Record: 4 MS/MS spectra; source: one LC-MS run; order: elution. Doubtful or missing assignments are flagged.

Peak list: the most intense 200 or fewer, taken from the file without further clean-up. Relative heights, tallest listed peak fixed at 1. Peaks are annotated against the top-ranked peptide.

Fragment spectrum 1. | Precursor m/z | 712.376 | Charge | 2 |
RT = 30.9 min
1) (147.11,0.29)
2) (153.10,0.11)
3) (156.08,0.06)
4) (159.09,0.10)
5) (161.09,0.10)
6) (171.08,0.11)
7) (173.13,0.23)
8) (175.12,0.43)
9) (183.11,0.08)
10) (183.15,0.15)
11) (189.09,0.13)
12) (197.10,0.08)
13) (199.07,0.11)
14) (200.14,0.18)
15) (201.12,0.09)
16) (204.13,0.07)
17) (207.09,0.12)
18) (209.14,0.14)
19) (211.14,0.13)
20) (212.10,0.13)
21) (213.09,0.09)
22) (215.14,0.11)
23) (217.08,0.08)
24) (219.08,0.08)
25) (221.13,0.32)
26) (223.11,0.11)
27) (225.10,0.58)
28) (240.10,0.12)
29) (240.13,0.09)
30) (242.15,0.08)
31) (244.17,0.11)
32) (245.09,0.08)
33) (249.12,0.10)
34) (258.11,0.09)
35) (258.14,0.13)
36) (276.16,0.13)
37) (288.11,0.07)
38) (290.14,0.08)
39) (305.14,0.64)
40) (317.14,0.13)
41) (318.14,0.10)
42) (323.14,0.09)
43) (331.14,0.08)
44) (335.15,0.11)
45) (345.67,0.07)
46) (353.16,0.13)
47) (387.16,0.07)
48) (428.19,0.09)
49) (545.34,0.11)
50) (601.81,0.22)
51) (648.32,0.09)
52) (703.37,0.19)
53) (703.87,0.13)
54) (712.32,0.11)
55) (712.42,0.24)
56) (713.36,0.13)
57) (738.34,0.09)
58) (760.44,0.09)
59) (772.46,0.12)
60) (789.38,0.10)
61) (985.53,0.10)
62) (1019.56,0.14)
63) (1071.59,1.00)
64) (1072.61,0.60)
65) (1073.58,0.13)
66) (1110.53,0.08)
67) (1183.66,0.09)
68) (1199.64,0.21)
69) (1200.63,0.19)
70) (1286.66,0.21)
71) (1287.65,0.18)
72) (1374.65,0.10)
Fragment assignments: y1 175.12, y5 545.34, y7 772.46, y9 1071.59, y10 1199.64, y11 1286.66, b2 225.10, b3 353.16, b2-H2O 207.09, b3-H2O 335.15, a2 197.10, parent-H2O 2+ 703.37, QPW[Oxidation] internal 428.19, imm. W 159.09, parent-H2O 2+ iso1 703.87
Candidate sequences:
1) HSQPW[Oxidation]QVLVASR, probability 0.70
2) HSQP[Oxidation]WQVLVASR, probability 0.05
Precursor neutral mass: 1422.737 Da

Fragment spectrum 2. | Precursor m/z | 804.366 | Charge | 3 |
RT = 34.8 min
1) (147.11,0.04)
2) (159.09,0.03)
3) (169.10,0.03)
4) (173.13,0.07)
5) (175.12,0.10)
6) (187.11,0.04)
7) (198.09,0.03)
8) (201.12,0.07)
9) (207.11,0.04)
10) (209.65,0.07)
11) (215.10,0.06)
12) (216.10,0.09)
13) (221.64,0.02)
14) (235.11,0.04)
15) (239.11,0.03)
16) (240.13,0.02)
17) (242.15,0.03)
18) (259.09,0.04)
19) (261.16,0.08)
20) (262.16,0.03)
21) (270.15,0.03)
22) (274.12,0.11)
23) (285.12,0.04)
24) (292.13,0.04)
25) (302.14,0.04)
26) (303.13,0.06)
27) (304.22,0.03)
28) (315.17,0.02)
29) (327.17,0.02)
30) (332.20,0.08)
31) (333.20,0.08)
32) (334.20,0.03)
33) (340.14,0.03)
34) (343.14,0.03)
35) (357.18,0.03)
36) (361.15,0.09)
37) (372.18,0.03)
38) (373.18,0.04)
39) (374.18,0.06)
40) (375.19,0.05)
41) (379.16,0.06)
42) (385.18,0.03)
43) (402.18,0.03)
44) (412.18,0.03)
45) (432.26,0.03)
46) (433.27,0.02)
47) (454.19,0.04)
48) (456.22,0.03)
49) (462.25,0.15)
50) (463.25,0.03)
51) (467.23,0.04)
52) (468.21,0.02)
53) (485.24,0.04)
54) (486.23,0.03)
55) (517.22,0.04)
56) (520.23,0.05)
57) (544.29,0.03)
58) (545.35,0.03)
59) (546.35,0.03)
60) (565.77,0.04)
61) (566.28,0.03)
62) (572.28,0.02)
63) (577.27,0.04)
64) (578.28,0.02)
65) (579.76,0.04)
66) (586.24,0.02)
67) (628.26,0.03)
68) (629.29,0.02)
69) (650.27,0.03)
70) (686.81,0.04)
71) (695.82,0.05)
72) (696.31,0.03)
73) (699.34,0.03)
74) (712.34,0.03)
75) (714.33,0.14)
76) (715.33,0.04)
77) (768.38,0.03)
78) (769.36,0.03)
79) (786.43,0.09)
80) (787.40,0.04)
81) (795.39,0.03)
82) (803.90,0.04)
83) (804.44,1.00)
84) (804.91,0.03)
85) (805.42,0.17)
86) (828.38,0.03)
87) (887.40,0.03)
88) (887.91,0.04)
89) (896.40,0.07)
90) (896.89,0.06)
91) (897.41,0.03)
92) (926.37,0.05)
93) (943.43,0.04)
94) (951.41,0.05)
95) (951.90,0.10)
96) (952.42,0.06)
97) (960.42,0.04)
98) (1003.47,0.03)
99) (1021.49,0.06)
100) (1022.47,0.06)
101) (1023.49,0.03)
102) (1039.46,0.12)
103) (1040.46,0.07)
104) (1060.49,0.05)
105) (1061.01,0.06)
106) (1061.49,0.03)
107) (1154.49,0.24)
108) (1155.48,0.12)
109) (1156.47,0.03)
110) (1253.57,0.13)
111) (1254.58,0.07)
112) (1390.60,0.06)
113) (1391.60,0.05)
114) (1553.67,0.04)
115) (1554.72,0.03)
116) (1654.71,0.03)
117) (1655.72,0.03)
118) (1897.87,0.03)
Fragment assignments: y1 175.12, y3 462.25, y4 577.27, y5 714.33, y7 926.37, y8 1039.46, y8 2+ 520.23, y9 1154.49, y10 1253.57, y11 1390.60, y11 2+ 695.82, y12 1553.67, y13 1654.71, y14 2+ 896.40, y15 2+ 960.42, y17 2+ 1060.49, b3 292.13, b4 379.16, b9 1021.49, b10 2+ 579.76, b11 2+ 629.29, b12 2+ 686.81, y5-H2O 696.31, y14-H2O 2+ 887.40, y15-H2O 2+ 951.41, y15-NH3 2+ 951.90, b3-H2O 274.12, b4-H2O 361.15, b9-H2O 1003.47, SI-CO internal 173.13, VD-CO internal 187.11, SI internal 201.12, SF-CO internal 207.11, VD internal 215.10, SF internal 235.11, HT internal 239.11, IQ internal 242.15, imm. W 159.09, y5 iso1 715.33, y8 iso1 1040.46, y9 iso1 1155.48, y10 iso1 1254.58, y11 iso1 1391.60, y13 iso1 1655.72
Candidate sequences:
1) GSFSIQHTYHVDIN[Ammonia-loss]DHDWTR, probability 0.75
Precursor neutral mass: 2410.076 Da

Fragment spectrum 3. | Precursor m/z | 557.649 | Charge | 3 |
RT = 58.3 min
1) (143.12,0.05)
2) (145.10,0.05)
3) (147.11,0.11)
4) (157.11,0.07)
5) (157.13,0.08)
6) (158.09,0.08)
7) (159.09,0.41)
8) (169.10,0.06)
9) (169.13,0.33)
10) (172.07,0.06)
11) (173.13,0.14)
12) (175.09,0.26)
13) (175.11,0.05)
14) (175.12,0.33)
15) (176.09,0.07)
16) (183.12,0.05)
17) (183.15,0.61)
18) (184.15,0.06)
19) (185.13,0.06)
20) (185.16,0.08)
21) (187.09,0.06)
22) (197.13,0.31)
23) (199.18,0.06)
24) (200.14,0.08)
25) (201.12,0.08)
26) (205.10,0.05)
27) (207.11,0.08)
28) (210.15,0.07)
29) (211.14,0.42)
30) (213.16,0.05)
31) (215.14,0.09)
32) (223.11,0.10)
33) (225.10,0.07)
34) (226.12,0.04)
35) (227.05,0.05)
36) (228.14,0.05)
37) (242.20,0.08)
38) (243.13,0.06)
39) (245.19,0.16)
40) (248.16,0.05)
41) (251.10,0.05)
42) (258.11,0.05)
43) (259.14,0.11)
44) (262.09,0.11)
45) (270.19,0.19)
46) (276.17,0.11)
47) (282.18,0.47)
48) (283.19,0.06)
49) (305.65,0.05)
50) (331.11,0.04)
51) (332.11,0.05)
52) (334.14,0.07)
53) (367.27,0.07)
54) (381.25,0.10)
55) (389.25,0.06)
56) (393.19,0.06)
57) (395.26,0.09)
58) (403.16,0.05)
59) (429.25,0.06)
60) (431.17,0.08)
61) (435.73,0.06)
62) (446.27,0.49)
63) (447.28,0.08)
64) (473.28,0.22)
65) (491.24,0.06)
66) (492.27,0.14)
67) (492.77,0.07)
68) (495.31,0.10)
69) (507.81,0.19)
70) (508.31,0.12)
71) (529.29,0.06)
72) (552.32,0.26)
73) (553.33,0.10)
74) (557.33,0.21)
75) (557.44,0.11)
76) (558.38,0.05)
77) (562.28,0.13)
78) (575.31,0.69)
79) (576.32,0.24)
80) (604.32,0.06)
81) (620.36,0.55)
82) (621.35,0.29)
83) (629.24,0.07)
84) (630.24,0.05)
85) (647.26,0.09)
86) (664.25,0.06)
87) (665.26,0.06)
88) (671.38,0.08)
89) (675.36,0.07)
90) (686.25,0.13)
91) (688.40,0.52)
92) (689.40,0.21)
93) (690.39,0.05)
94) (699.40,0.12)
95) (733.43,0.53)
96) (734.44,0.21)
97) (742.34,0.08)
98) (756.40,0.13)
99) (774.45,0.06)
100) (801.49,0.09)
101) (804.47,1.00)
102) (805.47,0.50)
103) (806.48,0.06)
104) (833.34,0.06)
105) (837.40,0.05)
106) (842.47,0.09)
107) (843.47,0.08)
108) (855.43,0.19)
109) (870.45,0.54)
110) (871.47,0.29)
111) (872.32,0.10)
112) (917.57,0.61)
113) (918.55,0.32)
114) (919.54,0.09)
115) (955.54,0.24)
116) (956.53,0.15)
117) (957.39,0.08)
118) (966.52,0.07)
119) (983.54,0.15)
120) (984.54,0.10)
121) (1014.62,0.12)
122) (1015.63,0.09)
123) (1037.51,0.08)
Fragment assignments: y1 175.12, y2 276.17, y3 389.25, y4 446.27, y5 575.31, y6 688.40, y7 801.49, b2 270.19, b4 495.31, b4 2+ 248.16, b5 552.32, b6 699.40, b7 756.40, b8 870.45, b8 2+ 435.73, b9 983.54, b9 2+ 492.27, y1-H2O 157.11, y1-NH3 158.09, y2-NH3 259.14, y4-NH3 429.25, y6-NH3 671.38, b9-NH3 966.52, b11-H2O 2+ 604.32, a2 242.20, a9 955.54, y4 iso1 447.28, b9 2+ iso1 492.77, b5 iso1 553.33, y5 iso1 576.32, y6 iso1 689.40
Candidate sequences:
1) RIPQGFGNLLEGLTR, probability 0.99
Organism: Homo sapiens
Precursor neutral mass: 1669.925 Da

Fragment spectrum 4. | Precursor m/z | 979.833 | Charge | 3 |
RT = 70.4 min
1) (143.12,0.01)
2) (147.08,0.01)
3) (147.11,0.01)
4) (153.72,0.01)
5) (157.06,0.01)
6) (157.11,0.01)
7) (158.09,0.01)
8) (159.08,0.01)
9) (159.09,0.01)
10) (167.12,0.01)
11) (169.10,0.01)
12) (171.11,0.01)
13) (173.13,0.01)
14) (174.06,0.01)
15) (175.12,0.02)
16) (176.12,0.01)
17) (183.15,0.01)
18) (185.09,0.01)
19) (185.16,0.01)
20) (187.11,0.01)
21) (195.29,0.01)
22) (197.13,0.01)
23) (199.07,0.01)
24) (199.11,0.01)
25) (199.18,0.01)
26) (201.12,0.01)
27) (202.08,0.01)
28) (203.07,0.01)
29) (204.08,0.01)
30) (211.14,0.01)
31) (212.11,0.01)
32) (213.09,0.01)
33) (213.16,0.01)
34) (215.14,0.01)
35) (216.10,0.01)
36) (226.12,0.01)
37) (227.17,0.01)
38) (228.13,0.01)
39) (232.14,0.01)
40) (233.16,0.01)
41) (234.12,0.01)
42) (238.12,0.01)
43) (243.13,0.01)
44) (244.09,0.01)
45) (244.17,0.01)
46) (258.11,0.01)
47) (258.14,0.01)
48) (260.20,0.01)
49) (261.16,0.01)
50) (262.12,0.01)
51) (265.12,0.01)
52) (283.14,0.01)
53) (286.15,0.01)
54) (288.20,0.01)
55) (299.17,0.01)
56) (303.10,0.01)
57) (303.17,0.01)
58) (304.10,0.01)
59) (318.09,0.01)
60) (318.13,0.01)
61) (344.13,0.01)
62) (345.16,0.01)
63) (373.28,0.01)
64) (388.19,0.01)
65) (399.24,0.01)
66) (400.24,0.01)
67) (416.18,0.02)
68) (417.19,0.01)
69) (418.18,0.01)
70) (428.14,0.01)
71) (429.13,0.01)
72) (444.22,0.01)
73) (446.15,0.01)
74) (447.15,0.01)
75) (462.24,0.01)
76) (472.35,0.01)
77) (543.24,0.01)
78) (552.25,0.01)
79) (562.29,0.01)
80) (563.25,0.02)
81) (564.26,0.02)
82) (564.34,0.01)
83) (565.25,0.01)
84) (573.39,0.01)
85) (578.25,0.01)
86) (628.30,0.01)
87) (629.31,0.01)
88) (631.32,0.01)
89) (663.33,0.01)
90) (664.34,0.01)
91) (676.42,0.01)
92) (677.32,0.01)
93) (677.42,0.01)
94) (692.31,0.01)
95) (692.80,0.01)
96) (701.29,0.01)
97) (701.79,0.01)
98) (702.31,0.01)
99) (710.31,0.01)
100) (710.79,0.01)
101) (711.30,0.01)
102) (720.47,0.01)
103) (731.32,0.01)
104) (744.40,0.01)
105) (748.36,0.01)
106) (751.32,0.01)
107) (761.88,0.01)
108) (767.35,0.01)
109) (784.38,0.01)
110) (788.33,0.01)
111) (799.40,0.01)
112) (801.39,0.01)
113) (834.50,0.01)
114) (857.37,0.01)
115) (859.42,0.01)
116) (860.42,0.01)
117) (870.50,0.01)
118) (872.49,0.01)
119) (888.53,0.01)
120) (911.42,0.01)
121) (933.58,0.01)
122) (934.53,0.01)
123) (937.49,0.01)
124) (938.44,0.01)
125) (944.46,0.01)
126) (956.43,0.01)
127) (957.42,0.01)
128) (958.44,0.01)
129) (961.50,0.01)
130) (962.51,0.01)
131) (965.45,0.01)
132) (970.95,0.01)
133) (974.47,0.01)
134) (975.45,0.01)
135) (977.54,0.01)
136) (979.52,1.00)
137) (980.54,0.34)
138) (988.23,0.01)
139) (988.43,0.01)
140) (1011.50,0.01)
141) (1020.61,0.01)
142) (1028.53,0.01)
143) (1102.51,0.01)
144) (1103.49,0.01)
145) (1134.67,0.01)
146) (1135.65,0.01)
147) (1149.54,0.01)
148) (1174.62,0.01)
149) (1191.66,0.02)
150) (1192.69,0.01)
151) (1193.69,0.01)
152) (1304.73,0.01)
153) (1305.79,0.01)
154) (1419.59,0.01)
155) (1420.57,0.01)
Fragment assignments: y1 147.11, y2 260.20, y3 373.28, y4 472.35, y5 573.39, y6 720.47, y7 834.50, y8 933.58, y9 1020.61, y10 1134.67, y11 1191.66, y12 1304.73, b2 244.09, b6 788.33, b9 1102.51, b12 1419.59, b12 2+ 710.31, b17 2+ 958.44, y11-NH3 1174.62, b7-H2O 857.37, b8-H2O 956.43, b9-NH3 2+ 543.24, b12-H2O 2+ 701.29, b12-NH3 2+ 701.79, b13-NH3 2+ 751.32, a2 216.10, SDD internal 318.09, QSDD internal 446.15, QSDD internal iso1 447.15, b8-H2O iso1 957.42
Candidate sequences:
1) ENFLHM[Oxidation]SVQSDDVLLGNSVNFTVILK as its M+2 isotope, probability 0.80
2) ENFLHM[Oxidation]SVQ[Deamidated]SDDVLLGNSVNFTVILK as its M+1 isotope, probability 0.15
Organism: Homo sapiens
Precursor neutral mass: 2936.477 Da (M+2 peak)

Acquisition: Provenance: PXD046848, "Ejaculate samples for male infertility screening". The biological material was derived from Homo sapiens. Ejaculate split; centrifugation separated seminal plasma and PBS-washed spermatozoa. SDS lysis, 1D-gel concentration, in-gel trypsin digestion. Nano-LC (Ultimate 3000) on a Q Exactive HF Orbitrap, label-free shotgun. Protein cleavage by trypsin. MS instrument: Q Exactive HF.